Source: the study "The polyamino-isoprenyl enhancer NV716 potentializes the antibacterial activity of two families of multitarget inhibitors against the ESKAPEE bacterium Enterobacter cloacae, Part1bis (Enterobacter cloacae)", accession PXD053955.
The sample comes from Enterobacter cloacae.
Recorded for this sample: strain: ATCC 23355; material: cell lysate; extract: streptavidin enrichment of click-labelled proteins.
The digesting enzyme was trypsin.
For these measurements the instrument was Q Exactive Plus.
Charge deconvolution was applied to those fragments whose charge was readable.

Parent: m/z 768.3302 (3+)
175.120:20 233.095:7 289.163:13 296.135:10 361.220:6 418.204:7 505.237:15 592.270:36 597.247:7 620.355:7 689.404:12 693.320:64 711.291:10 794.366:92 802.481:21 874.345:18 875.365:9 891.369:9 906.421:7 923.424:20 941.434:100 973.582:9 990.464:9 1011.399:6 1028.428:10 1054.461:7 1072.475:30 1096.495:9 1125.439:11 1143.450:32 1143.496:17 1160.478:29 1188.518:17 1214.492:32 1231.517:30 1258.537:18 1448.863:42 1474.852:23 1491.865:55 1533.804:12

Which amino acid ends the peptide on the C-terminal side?
Arginine (R)

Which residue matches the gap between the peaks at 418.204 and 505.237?
For a gap of 87.033, the match is serine (S), with residue mass 87.032.

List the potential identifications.
1. TGHWDNYK[+43.0058]DAMFTTSSENR (confidence 0.90)

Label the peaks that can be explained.
- 175.120: y(1)
- 289.163: y(2)
- 296.135: b(3)
- 418.204: y(3)
- 505.237: y(4)
- 592.270: y(5)
- 597.247: b(5)
- 693.320: y(6)
- 711.291: b(6)
- 794.366: y(7)
- 874.345: b(7)
- 891.369: b(15)-NH3^2+
- 923.424: y(8)-H2O
- 941.434: y(8)
- 1028.428: b(8)-NH3
- 1054.461: y(9)-H2O
- 1072.475: y(9)
- 1143.450: b(9)-NH3
- 1160.478: b(9)
- 1214.492: b(10)-NH3
- 1231.517: b(10)
- 1258.537: y(11)

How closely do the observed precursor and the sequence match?
Expected m/z 768.3309; deviation -0.9 ppm.

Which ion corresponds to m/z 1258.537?
m/z: 1258.537 | Ion: y(11) | Description: the last 11 residues (DAMFTTSSENR), charge 1+